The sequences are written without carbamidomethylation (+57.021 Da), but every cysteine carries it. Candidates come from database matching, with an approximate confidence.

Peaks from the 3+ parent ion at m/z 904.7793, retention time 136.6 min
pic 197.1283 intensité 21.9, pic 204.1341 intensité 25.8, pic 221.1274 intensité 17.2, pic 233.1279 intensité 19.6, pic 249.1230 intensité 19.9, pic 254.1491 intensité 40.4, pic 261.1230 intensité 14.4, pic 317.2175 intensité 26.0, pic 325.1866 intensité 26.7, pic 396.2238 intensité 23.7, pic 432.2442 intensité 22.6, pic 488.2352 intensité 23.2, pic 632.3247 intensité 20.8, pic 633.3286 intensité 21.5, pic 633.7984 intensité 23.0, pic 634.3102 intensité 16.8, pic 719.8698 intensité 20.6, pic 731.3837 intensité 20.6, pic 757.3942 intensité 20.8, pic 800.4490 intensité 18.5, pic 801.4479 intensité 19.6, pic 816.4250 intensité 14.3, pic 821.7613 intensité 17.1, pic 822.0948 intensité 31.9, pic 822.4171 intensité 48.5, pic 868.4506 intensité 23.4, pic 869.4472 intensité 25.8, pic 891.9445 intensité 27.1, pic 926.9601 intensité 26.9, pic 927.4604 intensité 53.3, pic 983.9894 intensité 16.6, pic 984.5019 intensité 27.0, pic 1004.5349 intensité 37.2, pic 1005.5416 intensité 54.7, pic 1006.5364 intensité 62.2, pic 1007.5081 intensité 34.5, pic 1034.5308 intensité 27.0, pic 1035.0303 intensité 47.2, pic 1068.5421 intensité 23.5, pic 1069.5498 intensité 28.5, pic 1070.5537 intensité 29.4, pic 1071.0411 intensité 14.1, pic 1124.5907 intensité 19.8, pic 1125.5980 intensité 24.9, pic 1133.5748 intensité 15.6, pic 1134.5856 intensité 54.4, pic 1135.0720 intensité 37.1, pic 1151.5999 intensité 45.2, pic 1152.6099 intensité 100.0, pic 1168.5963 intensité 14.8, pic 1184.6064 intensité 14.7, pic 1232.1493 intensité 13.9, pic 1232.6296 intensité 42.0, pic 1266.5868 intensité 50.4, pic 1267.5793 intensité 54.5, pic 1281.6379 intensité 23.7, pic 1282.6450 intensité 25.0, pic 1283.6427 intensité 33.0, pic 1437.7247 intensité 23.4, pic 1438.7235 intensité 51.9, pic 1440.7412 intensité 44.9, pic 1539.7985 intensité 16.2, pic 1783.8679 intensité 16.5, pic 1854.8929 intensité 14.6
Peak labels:
| m/z | ion |
|---|---|
| 488.2352 | y4 |
| 1266.5868 | y10 |
| 633.7984 | y10++ |
| 1068.5421 | y19++ |
| 1232.6296 | y22++ +LSQ |
| 249.1230 | b2 +TF |
| 1034.5308 | b10 |
| 221.1274 | a2 |
| 1006.5364 | a10 |
| 1267.5793 | y10 isotope |
Peptide: TFLSQPGFVGLEGLPYFLEEPEDK
Estimated probability: 90%
Mods: none
Theoretical neutral mass: 2711.3371 Da
Precursor error: -7.7 ppm
Explained intensity: 18%
Bonds covered: 5 of 23
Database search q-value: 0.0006
Order not shown by the fragments: T1-F2, L3-Q5, P6-G10, L11-L14, P15-E20, P21-K24
Likely co-fragmented peptide: KLDALTTGFGFPVGAATLADEVGVDVAQHVAEDLGK/4 at m/z 903.72, with y2 204.1341, y3 317.2175, y4 432.2442, y6 632.3247, b8 800.4490, y8 868.4506, b10 1004.5349, y12 1281.6379, y14 1437.7247

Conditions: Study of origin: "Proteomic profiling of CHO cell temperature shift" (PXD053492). Derived from Cricetulus griseus. Sample details: strain: CHO-K1 (monoclonal antibody producing); material: cells; medium: SFM-II; treatment: 37 °C (no shift). Proteins were digested with trypsin. Fragmentation: HCD; instrument: Orbitrap Eclipse.